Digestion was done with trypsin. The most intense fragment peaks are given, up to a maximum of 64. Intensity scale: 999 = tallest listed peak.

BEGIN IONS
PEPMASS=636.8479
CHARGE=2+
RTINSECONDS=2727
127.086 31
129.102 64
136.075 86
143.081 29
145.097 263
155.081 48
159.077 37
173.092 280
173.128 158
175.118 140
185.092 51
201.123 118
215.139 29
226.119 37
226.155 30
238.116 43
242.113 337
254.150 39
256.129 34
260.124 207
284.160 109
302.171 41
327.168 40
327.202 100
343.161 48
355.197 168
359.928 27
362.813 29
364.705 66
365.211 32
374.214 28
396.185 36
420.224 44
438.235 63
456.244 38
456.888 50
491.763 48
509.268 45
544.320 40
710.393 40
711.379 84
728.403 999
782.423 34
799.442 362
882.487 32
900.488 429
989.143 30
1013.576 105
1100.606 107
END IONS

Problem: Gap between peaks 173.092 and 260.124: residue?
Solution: The residue mass of serine (S) is 87.032, which matches the gap of 87.032.

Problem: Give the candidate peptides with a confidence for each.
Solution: TASLTAPSGLAQR, very strong, 99%

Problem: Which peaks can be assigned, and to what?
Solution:
145.10: a_2+
155.08: b_2-H2O+
159.08: int AS
173.09: b_2+
173.13: int SL-CO
175.12: y_1+
185.09: int PS
201.12: int SL
215.14: int LT
238.12: int APS-H2O
242.11: b_3-H2O+
256.13: int APS
260.12: b_3+
284.16: int SLT-H2O
302.17: int SLT
355.20: b_4-H2O+
364.71: y_7++
374.21: y_3+
456.24: b_5-H2O+
544.32: y_5+
710.39: y_7-H2O+
728.40: y_7+
799.44: y_8+
900.49: y_9+
1013.58: y_10+
1100.61: y_11+